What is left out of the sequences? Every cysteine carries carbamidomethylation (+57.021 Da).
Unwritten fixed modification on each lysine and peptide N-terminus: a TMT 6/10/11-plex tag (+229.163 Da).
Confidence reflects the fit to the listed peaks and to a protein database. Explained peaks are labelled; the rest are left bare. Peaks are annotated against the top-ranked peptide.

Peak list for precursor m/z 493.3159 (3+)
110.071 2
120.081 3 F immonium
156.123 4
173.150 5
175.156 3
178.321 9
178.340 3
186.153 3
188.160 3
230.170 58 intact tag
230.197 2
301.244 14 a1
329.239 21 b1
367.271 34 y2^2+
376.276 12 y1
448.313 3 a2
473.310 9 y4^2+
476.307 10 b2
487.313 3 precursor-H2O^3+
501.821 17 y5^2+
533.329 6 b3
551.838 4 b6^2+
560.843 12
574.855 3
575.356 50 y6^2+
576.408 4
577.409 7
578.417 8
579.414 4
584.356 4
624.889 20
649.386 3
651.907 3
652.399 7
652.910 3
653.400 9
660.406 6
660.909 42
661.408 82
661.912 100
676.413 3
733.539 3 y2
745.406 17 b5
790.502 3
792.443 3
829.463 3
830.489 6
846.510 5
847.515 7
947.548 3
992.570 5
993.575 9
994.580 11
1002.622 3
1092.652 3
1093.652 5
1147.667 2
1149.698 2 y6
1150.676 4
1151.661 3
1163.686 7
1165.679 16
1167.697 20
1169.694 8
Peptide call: VFGPDKK [0.95]
PTMs: only the fixed ones | Chemical formula: C61[13C]12H119N12[15N]3O16 | Intensity explained: 36% | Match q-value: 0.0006 | Protein match: Peroxiredoxin-6 (PRDX6, P30041) | Position in protein: 136-142 | Protein's organism: Homo sapiens

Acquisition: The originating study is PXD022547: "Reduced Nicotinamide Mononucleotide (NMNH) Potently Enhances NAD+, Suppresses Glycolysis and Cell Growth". The material is from Homo sapiens. Conditions of this sample: material: cultured cells. Enzyme: trypsin. Tandem mass spectra were obtained on Orbitrap Fusion Lumos by means of HCD fragmentation.